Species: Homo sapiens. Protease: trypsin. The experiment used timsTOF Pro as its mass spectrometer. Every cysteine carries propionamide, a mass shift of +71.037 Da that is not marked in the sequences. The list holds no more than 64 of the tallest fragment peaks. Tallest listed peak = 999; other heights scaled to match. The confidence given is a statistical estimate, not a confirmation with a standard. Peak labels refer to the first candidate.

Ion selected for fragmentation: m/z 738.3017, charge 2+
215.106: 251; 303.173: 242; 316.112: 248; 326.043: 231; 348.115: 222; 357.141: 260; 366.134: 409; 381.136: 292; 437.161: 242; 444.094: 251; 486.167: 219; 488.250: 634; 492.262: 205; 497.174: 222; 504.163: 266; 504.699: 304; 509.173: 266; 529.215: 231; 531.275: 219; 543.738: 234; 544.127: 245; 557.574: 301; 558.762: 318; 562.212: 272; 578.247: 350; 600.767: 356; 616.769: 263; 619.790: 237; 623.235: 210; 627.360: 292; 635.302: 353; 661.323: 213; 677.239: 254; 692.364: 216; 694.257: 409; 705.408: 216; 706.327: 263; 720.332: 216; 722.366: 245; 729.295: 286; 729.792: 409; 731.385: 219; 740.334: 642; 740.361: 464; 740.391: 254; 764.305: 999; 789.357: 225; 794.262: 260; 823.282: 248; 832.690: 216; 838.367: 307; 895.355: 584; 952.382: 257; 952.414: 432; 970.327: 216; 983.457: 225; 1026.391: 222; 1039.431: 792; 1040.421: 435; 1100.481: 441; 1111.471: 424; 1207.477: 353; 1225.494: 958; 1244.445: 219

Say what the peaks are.
348.115: b3-H2O
366.134: b3
437.161: b4
488.250: y4
635.302: y5
729.295: parent-H2O²⁺
729.792: parent-NH3²⁺
823.282: b8-H2O
952.414: y8
970.327: b9-H2O
1039.431: y9
1207.477: y11-H2O
1225.494: y11

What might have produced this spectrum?
YSDASDDSFSEPR
Certainty: firm, 99%

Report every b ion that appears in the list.
b3 and b4.

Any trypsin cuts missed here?
No missed cleavages.

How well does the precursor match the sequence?
Calculated m/z 738.2997 implies an error of +2.7 ppm.

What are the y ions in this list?
y4, y5, y8, y9 and y11.